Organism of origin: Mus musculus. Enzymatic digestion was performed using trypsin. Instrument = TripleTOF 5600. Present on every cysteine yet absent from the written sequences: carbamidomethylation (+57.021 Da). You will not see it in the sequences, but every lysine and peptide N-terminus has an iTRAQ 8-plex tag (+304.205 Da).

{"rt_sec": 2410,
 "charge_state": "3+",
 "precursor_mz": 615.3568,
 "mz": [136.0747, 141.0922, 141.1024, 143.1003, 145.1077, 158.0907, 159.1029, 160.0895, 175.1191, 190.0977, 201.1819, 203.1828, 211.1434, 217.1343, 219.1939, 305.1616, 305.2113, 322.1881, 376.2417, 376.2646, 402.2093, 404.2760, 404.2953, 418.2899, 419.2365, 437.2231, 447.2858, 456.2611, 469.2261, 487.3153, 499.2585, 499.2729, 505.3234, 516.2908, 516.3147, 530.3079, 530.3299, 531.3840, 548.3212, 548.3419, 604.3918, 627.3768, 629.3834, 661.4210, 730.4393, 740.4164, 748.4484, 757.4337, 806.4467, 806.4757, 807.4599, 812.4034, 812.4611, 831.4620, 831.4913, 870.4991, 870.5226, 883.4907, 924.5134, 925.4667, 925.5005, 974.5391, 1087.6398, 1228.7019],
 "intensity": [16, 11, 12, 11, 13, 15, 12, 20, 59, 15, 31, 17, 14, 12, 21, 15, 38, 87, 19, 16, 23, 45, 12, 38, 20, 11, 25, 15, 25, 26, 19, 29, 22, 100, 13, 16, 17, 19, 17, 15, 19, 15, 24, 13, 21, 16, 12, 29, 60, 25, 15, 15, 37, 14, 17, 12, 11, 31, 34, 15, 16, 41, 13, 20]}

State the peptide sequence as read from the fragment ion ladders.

The precursor m/z of 615.3568 at charge 3+ translates to a neutral mass of 1843.049 Da.

Beginning at water plus a proton (19.018), read the y ions from the C-terminus:
y1 175.1191: +156.1013 = R
y2 322.1881: +147.0690 = F
y3 419.2365: +97.0484 = P
y4 516.2908: +97.0543 = P
y5 629.3834: +113.0926 = L/I
y6 757.4337: +128.0503 = Q
y7 870.5226: +113.0889 = L/I
From the last y ion up to MH+: 973.53 = an unread stretch

b ladder (N-terminus first), start = proton (1.007):
b1 404.2760: +403.2687 = V with the terminal +304.21
b2 505.3234: +101.0474 = T
b3 604.3918: +99.0684 = V
b5 806.4467: +202.0549 = a gap consistent with D + S
b7 974.5391: +168.0924 = a gap consistent with A + P
b8 1087.6398: +113.1007 = L/I

These singly charged ions give only part of the sequence: VTV(202.0549 Da)(168.0924 Da)LQLPPFR. I and L are not distinguished.

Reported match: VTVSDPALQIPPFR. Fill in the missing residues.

Gap 202.0549 -> SD (202.059)
Gap 168.0924 -> PA (168.090)
Its calculated mass is 1843.051 Da, and the precursor gives 1843.049.

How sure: almost certain, 99%
Peaks accounted for:
| m/z | ion |
|---|---|
| 158.0907 | y1-NH3 |
| 175.1191 | y1 |
| 211.1434 | int(IP) |
| 305.1616 | y2-NH3 |
| 305.2113 | tag ion |
| 322.1881 | y2 |
| 402.2093 | y3-NH3 |
| 404.2760 | b1 |
| 419.2365 | y3 |
| 487.3153 | b2-H2O |
| 499.2729 | y4-NH3 |
| 505.3234 | b2 |
| 516.2908 | y4 |
| 604.3918 | b3 |
| 629.3834 | y5 |
| 740.4164 | y6-NH3 |
| 757.4337 | y6 |
| 806.4467 | b5 |
| 870.5226 | y7 |
| 924.5134 | y8-NH3 |
| 974.5391 | b7 |
| 1087.6398 | b8 |